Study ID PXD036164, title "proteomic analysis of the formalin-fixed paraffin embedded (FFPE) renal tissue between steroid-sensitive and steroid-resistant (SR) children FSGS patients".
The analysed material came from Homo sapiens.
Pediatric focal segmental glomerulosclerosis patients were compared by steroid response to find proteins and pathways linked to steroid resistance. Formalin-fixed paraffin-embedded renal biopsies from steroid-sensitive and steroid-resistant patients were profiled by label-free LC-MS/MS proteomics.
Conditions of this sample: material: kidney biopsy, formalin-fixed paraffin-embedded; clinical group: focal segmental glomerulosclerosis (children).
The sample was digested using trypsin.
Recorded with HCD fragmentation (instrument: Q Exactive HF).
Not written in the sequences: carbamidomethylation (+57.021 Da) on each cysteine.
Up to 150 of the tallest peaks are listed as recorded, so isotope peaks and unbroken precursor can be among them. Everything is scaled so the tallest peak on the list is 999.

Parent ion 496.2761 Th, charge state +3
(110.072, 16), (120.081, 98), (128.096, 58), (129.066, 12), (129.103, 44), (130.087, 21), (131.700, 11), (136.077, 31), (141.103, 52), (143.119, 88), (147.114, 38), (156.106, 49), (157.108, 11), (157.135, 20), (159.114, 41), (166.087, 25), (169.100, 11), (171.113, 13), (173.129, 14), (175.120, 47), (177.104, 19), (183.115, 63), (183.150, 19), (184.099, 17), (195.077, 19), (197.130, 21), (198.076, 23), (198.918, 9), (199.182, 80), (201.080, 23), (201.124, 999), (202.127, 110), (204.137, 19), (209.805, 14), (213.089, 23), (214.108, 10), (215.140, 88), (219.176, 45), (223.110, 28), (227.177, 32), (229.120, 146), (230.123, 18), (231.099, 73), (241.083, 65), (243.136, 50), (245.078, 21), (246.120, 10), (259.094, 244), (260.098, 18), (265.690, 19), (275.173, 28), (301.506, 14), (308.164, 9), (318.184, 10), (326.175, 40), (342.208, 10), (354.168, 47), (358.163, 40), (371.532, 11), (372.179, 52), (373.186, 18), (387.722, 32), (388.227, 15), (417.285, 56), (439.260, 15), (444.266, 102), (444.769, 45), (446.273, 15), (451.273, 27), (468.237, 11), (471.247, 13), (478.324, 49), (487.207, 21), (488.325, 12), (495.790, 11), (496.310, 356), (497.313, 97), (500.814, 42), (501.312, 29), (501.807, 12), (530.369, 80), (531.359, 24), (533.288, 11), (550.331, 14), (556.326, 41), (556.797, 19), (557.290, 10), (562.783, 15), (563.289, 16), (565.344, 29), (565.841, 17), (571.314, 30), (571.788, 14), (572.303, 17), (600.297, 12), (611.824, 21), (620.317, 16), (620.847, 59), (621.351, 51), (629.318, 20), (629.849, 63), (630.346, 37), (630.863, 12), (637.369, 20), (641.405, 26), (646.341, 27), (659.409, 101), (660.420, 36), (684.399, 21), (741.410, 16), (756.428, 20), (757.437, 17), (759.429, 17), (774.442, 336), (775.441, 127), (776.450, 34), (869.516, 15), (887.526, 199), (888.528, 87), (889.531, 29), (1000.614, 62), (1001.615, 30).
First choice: DIEEIIDELK(me)AGK
Confidence in the match: 0.90
Lower-ranked matches: nothing close
PTMs: methylation on K10; Chemical formula: C65H111N15O24; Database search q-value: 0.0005; From protein: NADH dehydrogenase [ubiquinone] flavoprotein 2, mitochondrial (NDUFV2, P19404); Protein's organism: Homo sapiens; Observed mass: 1485.806 Da; Order taken from the database: D1-I2
Assigned peaks: 129.066 = internal-AG; 129.103 = y1-H2O+; 130.087 = y1-NH3+; 147.114 = y1+; 199.182 = internal-II-CO; 201.124 = a2+; 202.127 = a2+ 13C; 204.137 = y2+; 215.140 = internal-IE-CO; 227.177 = internal-II; 229.120 = b2+; 230.123 = b2+ 13C; 231.099 = internal-EE-CO; 241.083 = internal-EE-H2O; 243.136 = internal-IE; 245.078 = internal-DE; 259.094 = internal-EE; 260.098 = internal-EE 13C; 265.690 = y5++; 275.173 = y3+; 354.168 = internal-IEE-H2O; 358.163 = b3+; 372.179 = internal-IEE; 373.186 = internal-IEE 13C; 387.722 = y7++; 388.227 = y7++ 13C; 417.285 = y4+; 444.266 = y8++; 444.769 = y8++ 13C; 471.247 = internal-EIID; 487.207 = b4+; 500.814 = y9++; 501.312 = y9++ 13C; 530.369 = y5+; 556.326 = y10-H2O++; 600.297 = b5+; 620.847 = y11-H2O++; 621.351 = y11-H2O++ 13C; 629.849 = y11++; 630.346 = y11++ 13C; 641.405 = y6-H2O+; 659.409 = y6+; 756.428 = y7-H2O+; 757.437 = y7-H2O+ 13C; 774.442 = y7+; 775.441 = y7+ 13C; 776.450 = y7+ 13C2; 869.516 = y8-H2O+; 887.526 = y8+; 888.528 = y8+ 13C; 889.531 = y8+ 13C2; 1000.614 = y9+; 1001.615 = y9+ 13C